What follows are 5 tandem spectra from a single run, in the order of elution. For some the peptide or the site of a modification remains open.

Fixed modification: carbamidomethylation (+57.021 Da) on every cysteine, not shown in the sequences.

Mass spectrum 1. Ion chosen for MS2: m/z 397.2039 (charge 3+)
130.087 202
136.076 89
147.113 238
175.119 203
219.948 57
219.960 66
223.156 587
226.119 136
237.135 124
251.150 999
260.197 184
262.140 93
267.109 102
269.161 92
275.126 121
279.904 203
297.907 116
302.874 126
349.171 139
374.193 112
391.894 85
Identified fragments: y1-NH3 130.087 | y1 147.113 | b2 237.135 | y2 262.140 | y3 349.171 | b3 374.193
Leading candidate: VHHEPQLSDK (very likely)
Intensity explained: 22%
Protein match: Calumenin (CALU, A0A9L0T8S3)

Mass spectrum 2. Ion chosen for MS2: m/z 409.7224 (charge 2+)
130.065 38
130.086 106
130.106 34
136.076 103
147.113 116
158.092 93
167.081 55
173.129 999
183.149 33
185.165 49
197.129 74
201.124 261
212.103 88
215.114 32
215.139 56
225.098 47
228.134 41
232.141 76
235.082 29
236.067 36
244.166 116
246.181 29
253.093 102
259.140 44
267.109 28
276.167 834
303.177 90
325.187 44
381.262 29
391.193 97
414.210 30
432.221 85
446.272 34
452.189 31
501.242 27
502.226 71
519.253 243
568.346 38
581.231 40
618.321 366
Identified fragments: y1-NH3 158.092 | a2 173.129 | b2 201.124 | VQ internal 228.134 | y2-NH3 259.140 | y2 276.167 | y3 391.193 | y4-H2O 501.242 | y4-NH3 502.226 | y4 519.253 | y5 618.321
Leading candidate: SLVQDTR (likely)

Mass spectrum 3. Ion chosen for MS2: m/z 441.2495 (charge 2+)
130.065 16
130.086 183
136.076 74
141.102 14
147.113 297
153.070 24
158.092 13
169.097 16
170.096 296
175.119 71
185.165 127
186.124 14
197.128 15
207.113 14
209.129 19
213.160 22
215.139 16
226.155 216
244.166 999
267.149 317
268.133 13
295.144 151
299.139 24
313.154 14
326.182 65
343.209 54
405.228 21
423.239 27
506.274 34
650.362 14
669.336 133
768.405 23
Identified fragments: imm Y 136.076 | y1-NH3 158.092 | y1 175.119 | a2 185.165 | b2 213.160 | y3-NH3 326.182 | y3 343.209 | y4 506.274 | y5 669.336 | y6 768.405
Leading candidate: IVYYPAR (very likely)
Intensity explained: 18%
Protein match: Collagen alpha-1(XIV) chain (COL14A1, A0A9L0RD15)

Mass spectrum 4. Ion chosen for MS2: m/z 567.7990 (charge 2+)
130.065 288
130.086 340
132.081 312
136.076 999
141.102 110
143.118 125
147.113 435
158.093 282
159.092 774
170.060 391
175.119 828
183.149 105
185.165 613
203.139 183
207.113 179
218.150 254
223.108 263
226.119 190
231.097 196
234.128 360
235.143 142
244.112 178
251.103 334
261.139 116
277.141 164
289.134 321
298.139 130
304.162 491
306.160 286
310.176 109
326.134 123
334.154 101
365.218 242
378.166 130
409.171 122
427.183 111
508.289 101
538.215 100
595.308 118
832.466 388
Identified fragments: y1-NH3 158.093 | y1 175.119 | b2 231.097 | y2 304.162 | b3 378.166
Leading candidate: ETFSLPRER (long shot)

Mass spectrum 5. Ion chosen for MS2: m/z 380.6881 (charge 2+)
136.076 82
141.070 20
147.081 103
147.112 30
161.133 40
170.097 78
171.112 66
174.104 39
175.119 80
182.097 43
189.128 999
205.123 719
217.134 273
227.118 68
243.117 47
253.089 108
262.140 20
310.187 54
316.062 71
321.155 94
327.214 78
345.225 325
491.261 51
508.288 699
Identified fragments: none made
Leading candidate: no reliable match

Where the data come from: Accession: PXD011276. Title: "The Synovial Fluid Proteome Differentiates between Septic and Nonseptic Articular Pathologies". Taxonomy: Equus caballus. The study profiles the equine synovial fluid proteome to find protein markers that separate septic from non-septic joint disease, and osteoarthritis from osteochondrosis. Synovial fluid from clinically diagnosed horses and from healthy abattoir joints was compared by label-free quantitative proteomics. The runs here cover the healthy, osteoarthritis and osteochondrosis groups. Sample details: material: synovial fluid; health: osteoarthritis; extract: ProteoMiner low-abundance protein enrichment, on-bead tryptic digest. The protein sample was treated with trypsin for digestion. The instrument was Q Exactive.